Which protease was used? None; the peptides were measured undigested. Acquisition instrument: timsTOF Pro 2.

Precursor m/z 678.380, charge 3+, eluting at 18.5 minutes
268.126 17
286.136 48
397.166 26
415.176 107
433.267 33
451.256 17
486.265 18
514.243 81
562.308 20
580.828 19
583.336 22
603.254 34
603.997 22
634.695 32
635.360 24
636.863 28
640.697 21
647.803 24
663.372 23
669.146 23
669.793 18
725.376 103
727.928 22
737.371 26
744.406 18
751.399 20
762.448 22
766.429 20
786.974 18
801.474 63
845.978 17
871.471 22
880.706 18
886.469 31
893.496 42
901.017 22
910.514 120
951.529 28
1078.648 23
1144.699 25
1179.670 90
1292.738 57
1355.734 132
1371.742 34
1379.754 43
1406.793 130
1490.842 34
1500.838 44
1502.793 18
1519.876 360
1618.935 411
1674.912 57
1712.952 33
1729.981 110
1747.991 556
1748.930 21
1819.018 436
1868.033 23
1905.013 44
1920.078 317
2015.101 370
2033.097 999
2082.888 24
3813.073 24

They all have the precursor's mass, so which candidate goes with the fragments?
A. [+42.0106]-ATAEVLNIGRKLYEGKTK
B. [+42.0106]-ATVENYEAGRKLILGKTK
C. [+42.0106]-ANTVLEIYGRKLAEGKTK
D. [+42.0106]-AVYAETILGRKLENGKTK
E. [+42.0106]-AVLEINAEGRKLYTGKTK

[+42.0106]-ATAEVLNIGRKLYEGKTK, choice A.

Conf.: 0.99
Peaks accounted for:
433.267  y4
562.308  y5
725.376  y6
1179.670  y10
1292.738  y11
1406.793  y12
1519.876  y13
1618.935  y14
1747.991  y15
583.336  y15+++
1819.018  y16
1920.078  y17
640.697  y17+++
286.136  b3
415.176  b4
514.243  b5
893.496  b16++
801.474  y14-NH3++
1729.981  y15-H2O
901.017  y16-H2O++
951.529  y17-H2O++
268.126  b3-H2O
397.166  b4-H2O
2033.097  p